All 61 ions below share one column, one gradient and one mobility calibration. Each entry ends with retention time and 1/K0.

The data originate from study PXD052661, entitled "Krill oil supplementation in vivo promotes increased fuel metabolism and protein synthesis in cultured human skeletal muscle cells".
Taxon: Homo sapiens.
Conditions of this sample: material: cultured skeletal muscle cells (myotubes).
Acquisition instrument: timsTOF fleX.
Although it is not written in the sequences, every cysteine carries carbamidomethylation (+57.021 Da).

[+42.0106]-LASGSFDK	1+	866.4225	13.8	1.238
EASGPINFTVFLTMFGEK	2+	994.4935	61.7	1.063
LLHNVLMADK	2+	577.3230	18.9	0.853
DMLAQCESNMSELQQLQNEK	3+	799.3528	35.6	0.935
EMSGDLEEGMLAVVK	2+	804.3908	40.0	0.968
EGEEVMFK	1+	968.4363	17.2	1.275
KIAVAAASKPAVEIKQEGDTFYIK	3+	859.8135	25.3	1.027
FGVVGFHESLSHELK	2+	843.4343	25.4	1.053
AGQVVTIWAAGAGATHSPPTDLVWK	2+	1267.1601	41.2	1.261
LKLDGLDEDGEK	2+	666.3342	18.5	0.902
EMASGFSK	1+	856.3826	10.0	1.217
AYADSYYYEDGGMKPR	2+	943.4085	18.3	1.089
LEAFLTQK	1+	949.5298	21.3	1.275
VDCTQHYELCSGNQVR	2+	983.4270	13.8	1.046
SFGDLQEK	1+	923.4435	13.8	1.275
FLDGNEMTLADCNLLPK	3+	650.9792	43.6	0.869
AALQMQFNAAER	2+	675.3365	23.9	0.910
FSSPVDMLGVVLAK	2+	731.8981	53.8	0.932
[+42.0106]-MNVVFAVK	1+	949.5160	45.6	1.274
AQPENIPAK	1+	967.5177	8.8	1.273
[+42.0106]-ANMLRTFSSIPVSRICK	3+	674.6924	44.0	0.878
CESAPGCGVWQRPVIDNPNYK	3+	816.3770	25.0	0.856
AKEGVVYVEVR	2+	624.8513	15.5	0.885
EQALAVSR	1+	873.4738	10.4	1.247
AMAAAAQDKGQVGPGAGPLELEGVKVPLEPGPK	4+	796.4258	34.7	0.981
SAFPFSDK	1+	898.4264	22.4	1.263
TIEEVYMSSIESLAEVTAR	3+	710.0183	55.4	0.897
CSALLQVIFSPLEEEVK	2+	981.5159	58.5	1.065
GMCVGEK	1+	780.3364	25.9	1.168
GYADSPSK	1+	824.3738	2.6	1.206
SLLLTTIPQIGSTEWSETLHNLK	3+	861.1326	53.2	1.037
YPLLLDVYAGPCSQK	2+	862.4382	40.7	1.011
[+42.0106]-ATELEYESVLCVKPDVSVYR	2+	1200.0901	46.1	1.200
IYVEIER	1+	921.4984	19.9	1.273
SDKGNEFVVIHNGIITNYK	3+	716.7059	26.8	0.908
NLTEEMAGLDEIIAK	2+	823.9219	45.4	0.995
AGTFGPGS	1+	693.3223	13.0	1.087
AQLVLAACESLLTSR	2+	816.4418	37.5	1.012
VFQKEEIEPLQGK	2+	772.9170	18.4	0.983
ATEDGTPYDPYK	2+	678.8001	15.4	0.868
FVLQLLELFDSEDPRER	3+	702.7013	57.5	0.867
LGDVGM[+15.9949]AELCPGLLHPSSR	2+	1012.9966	29.2	1.090
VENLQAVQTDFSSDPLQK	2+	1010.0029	32.5	1.080
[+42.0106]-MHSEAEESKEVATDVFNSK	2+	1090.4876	25.7	1.148
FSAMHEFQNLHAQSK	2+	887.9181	18.8	1.033
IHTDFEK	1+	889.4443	8.7	1.253
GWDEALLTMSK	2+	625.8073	35.6	0.861
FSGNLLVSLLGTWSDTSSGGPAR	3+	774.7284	59.6	0.878
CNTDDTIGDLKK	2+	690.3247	11.7	0.899
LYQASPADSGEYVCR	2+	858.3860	18.6	0.997
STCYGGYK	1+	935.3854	7.9	1.265
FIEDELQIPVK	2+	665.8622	35.7	0.871
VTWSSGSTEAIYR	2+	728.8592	22.9	0.933
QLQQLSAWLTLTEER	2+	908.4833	48.2	1.036
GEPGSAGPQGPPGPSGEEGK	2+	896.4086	11.1	0.960
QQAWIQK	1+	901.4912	11.7	1.262
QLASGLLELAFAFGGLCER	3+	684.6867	62.9	0.887
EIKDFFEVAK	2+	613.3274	28.2	0.909
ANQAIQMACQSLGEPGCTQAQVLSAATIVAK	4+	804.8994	43.7	0.940
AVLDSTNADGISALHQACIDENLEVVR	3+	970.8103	37.5	0.964
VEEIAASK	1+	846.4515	8.3	1.225